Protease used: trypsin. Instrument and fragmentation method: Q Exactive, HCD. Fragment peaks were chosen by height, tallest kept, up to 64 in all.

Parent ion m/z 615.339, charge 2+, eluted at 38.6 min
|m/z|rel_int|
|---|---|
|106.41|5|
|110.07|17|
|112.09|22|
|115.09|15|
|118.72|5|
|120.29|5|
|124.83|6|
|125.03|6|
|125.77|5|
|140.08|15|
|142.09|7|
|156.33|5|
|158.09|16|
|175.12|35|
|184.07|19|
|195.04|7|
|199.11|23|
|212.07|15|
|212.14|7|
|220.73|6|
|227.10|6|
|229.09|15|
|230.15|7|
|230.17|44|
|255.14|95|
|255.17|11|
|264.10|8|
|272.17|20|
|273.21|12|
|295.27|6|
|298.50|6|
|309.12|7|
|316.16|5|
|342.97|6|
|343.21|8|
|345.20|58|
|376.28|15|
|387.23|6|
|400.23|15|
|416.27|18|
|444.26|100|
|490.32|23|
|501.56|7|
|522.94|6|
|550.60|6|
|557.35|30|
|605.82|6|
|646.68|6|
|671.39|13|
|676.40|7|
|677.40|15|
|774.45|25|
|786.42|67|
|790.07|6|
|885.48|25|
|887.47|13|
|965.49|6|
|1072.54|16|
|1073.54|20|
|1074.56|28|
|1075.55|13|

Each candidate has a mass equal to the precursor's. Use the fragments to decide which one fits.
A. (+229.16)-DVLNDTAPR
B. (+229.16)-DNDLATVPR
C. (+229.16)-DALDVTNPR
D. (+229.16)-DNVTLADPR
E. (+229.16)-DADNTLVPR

Select A ((+229.16)-DVLNDTAPR).

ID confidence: firm
What each peak is: 255.14 = y2-NH3 | 786.42 = b5 | 345.20 = b1 | 230.17 = intact tag | 175.12 = y1 | 557.35 = b3 | 885.48 = y8 | 112.09 = immonium R-NH3 | 272.17 = y2 | 416.27 = a2 | 158.09 = y1-NH3 | 671.39 = b4 | 887.47 = b6 | 343.21 = y3